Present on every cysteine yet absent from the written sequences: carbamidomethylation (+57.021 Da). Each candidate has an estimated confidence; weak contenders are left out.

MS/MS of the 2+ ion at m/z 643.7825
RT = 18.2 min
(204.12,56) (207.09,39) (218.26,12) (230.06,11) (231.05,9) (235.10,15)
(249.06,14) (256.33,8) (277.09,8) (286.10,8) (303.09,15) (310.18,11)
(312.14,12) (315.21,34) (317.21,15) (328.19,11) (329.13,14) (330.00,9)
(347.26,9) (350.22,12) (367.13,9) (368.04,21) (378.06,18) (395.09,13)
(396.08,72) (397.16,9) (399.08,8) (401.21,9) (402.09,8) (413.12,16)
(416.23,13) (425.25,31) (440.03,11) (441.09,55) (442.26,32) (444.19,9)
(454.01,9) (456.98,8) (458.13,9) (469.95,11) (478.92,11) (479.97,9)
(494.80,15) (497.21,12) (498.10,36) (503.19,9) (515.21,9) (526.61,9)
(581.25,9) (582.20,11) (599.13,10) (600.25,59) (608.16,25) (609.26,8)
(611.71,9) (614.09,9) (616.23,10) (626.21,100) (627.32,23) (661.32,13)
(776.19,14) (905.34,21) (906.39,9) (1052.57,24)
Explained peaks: 207.09 -> a2, 218.26 -> y2, 235.10 -> b2, 329.13 -> y3-H2O, 347.26 -> y3, 456.98 -> y4-H2O, 608.16 -> b5-H2O or y10^2+, 626.21 -> b5, 627.32 -> b5 iso1, 661.32 -> y6, 776.19 -> y7, 905.34 -> y8, 906.39 -> y8 iso1, 1052.57 -> y9
Likeliest peptide: AYM[+15.9949]EDSVQEAK (confidence 99%)
Mods: oxidation on M3
Molecular formula: C53H83N13O22S
Mass error: +0.6 ppm
Bond coverage: 6 of 10
Neutral mass: 1285.550 Da
Residues the ladder does not order: A1-Y2, S6-Q8, A10-K11

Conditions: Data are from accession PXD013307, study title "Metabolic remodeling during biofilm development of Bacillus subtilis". The sample was sourced from Bacillus subtilis subsp. subtilis NCIB 3610 = ATCC 6051 = DSM 10. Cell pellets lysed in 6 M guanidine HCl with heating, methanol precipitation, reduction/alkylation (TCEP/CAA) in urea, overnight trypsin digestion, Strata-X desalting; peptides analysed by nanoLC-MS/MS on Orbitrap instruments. Proteolysis: trypsin. Ions fragmented via HCD. MS2 resolution: low (0.5 m/z tolerance).